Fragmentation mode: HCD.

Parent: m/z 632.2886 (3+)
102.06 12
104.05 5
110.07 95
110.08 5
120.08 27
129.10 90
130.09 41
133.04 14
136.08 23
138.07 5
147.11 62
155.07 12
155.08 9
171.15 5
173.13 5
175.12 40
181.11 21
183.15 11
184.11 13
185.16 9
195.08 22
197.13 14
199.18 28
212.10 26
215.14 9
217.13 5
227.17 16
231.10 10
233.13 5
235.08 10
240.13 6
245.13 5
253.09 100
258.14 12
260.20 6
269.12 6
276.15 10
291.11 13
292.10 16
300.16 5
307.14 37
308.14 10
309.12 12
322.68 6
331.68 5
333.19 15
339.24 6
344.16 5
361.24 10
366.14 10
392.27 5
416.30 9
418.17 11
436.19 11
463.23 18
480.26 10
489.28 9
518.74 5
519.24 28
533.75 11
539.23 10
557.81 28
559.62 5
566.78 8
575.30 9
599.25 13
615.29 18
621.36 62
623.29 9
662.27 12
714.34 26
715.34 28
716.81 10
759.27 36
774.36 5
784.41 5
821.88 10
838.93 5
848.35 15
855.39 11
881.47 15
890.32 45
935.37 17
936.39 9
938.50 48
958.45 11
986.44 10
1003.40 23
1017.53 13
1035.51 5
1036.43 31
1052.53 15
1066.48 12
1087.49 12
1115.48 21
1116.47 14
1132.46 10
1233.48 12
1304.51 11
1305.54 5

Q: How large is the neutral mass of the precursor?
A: It comes to 1893.844 Da, via (m/z − 1.00728) × 3.

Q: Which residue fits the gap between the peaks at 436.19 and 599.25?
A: Spacing 163.06 -> tyrosine (Y), residue mass 163.06.

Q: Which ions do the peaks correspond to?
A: 102.06 = immonium E | 104.05 = immonium M | 110.07 = immonium H | 129.10 = y1-H2O | 130.09 = y1-NH3 | 133.04 = immonium C(cam) | 136.08 = immonium Y | 147.11 = y1 | 235.08 = b2-H2O | 253.09 = b2 | 307.14 = y2 | 322.68 = b6-H2O^2 | 331.68 = b6^2 | 339.24 = internal PIK | 418.17 = y3-H2O | 436.19 = y3 | 463.23 = b4 | 599.25 = y4 | 716.81 = y11^2 | 759.27 = y5 | 821.88 = y13^2 | 890.32 = y6 | 1003.40 = y7 | 1233.48 = y9

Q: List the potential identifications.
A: HDPIKATEIMC[Carbamidomethyl]YEC[Carbamidomethyl]K
Assignment confidence: firm
Also possible: -

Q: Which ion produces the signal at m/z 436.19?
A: The ion y3 accounts for m/z 436.19: the last 3 residues (ECK), charge 1+.

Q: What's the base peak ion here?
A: The ion b2 accounts for m/z 253.09: the first 2 residues (HD), charge 1+.

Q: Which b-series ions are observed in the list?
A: b2, b4 and b6.

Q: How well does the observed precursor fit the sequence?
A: The error is +0.9 ppm relative to the theoretical m/z of 632.2881.